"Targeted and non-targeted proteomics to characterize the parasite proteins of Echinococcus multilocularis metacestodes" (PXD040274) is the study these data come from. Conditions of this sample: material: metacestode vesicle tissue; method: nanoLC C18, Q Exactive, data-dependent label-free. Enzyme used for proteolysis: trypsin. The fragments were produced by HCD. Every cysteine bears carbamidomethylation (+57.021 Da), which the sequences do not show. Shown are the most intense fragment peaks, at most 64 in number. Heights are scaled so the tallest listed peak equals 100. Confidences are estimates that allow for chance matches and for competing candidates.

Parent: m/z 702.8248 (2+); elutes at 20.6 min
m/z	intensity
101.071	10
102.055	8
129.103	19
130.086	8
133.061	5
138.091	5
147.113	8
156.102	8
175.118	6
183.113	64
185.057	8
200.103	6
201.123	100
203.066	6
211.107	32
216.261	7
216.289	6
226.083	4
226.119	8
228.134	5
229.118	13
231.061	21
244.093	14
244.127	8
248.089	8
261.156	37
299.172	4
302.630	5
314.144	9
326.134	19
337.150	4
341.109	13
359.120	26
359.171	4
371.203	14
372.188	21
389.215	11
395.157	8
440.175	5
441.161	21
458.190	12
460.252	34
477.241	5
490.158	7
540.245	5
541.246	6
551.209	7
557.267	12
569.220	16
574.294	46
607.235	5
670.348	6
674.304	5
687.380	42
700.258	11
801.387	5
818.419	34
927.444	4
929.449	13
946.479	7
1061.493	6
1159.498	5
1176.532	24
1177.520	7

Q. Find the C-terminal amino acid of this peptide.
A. Lysine (K)

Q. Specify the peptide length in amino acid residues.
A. Residues: 12.

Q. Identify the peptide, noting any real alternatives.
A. EVDDQMLNAQNK, 99%

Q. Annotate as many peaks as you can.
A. Q immonium at 101.071 | a1 at 102.055 | y1-H2O at 129.103 | y1-NH3 at 130.086 | y1 at 147.113 | internal-AQ at 200.103 | a2 at 201.123 | internal-DD-CO at 203.066 | b2-H2O at 211.107 | internal-LN at 228.134 | b2 at 229.118 | internal-DD at 231.061 | internal-DQ at 244.093 | y2-NH3 at 244.127 | y2 at 261.156 | internal-LNA at 299.172 | internal-NAQ at 314.144 | b3-H2O at 326.134 | internal-DDQ at 359.120 | y3-H2O at 371.203 | y3-NH3 at 372.188 | y3 at 389.215 | b4-H2O at 441.161 | internal-VDDQ at 458.190 | y4 at 460.252 | internal-DDQM at 490.158 | y5-NH3 at 557.267 | b5-H2O at 569.220 | y5 at 574.294 | y6-NH3 at 670.348 | y6 at 687.380 | b6-H2O at 700.258 | y7-NH3 at 801.387 | y7 at 818.419 | y8-NH3 at 929.449 | y8 at 946.479 | y10-NH3 at 1159.498 | y10 at 1176.532

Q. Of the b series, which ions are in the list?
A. b2.

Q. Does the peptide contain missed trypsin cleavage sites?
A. No missed cleavages.

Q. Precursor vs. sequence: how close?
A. Error 0.0 ppm vs. calculated m/z 702.8248.